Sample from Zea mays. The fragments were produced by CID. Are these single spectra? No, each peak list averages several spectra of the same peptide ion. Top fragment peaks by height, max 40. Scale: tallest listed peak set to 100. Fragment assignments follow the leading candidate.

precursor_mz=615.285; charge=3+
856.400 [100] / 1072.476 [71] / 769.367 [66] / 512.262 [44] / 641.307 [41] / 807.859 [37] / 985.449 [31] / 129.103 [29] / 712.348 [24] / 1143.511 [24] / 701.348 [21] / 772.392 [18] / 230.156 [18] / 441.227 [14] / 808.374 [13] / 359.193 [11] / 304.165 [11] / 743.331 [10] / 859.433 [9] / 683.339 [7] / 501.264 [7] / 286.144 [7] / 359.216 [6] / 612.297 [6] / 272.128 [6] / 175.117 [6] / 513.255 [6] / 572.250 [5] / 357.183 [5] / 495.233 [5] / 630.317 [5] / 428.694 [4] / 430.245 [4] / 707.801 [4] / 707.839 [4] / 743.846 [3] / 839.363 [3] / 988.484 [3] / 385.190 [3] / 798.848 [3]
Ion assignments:
175.117: y1 +R
304.165: y2 +E
441.227: y3 +H
512.262: y4 +A
641.307: y5 +E
712.348: y6 +A
769.367: y7 +G
385.190: y7++
856.400: y8 +S
428.694: y8++
985.449: y9 +E
1072.476: y10 +S
1143.511: y11 +A
572.250: y11++
707.801: y14++ +AEA
743.331: y15++ +A
807.859: y16++ +E
230.156: b2 +TK
359.193: b3 +E
430.245: b4 +A
501.264: b5 +A
630.317: b6 +E
701.348: b7 +A
772.392: b8 +A
859.433: b9 +S
988.484: b10 +E
286.144: y2-H2O
495.233: y4-NH3
839.363: y8-NH3
798.848: y16-H2O++
612.297: b6-H2O
683.339: b7-H2O
272.128: internal EAA
808.374: y16++ iso1
Candidates, best first:
* TKEAAEAASESGAEAHER 0.99
Monoisotopic mass: 1842.8344 Da | Matched intensity: 92% | Backbone bonds with an ion: 16 of 17 | Residues the ladder does not order: T1-K2